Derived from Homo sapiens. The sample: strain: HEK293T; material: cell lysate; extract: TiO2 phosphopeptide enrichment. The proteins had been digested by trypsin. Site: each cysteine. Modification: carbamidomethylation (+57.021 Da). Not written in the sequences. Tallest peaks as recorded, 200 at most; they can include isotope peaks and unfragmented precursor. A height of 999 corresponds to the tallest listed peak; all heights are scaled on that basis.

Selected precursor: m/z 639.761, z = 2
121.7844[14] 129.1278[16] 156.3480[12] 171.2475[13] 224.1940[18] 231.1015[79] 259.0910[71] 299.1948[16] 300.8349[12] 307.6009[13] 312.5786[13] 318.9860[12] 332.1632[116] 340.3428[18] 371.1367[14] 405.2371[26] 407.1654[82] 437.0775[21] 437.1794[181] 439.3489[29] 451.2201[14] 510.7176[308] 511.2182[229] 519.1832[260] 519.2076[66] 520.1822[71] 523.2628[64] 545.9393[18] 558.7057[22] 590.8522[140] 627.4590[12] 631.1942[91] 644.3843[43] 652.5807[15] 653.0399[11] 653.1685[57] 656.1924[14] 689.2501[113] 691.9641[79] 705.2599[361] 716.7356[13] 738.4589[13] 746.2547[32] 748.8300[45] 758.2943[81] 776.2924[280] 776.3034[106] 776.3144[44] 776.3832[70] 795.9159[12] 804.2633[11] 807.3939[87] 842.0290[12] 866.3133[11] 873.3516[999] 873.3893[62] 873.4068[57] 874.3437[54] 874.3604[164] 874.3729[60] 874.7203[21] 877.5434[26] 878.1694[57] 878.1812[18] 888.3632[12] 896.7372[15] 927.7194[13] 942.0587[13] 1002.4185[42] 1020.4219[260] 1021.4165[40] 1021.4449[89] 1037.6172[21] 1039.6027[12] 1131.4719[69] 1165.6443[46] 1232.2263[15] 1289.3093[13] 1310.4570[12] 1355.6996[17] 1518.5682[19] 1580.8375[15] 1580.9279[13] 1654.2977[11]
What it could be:
  EEFPAWY[Phospho]EK 99%
Modifications: phosphorylation on Y7; Formula: C58H76N11O20P; Monoisotopic mass: 1277.5006 Da; Intensity explained: 53%; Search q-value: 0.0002; Protein's organism: Homo sapiens
Peak annotations: 231.1015 a2, 259.0910 b2, 437.1794 y6++, 510.7176 y7++, 511.2182 y7++ isotope, 519.1832 y3, 520.1822 y3 isotope, 705.2599 y4, 758.2943 y5-H2O, 776.3034 y5, 873.3516 y6, 1002.4185 y7-H2O, 1020.4219 y7, 1021.4165 y7 isotope